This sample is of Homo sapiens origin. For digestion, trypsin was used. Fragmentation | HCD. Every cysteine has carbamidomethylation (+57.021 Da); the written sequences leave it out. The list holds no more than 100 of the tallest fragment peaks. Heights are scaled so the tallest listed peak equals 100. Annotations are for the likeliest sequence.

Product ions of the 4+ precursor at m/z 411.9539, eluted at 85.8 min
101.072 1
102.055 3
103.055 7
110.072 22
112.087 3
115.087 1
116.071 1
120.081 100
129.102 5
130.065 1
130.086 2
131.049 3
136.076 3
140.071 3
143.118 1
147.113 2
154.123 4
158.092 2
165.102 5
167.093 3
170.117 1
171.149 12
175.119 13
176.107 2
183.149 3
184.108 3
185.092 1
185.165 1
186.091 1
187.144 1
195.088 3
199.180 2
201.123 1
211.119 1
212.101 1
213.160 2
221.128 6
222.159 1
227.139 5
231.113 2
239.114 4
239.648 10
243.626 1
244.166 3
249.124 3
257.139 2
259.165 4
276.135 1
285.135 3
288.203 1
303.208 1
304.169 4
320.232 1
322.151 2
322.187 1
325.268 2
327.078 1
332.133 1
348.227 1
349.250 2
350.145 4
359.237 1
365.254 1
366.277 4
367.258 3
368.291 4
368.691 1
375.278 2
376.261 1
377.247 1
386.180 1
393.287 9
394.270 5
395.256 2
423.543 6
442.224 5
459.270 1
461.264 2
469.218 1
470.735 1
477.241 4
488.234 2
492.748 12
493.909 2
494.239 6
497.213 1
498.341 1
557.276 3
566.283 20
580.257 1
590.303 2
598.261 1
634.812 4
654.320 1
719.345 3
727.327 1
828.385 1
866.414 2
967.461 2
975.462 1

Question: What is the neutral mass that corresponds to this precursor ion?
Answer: 1643.786 Da; that is (m/z − 1.00728) times 4.

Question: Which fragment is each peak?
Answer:
imm(Q) 101.072
imm(E) 102.055
imm(H) 110.072
imm(R-NH3) 112.087
imm(F) 120.081
y1-NH3 158.092
y1 175.119
int TH-CO 211.119
int FT-CO 221.128
int FT-H2O 231.113
int TH 239.114
y3++ 239.648
int FT 249.124
int HF-CO 257.139
b2 276.135
int HF 285.135
y4++ 304.169
b5-H2O++ 322.151
y5++ 368.691
int THF 386.180
y9+++ 423.543
y6++ 442.224
y3-NH3 461.264
y7++ 492.748
b4-NH3 497.213
y8-H2O++ 557.276
y8++ 566.283
y4-NH3 590.303
y9++ 634.812
y5-NH3 719.345
b11-NH3++ 727.327
y6-NH3 866.414
y7-NH3 967.461

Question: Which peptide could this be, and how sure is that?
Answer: FQTHFTFEEFRR
Probability: 0.99

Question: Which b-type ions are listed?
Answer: b2.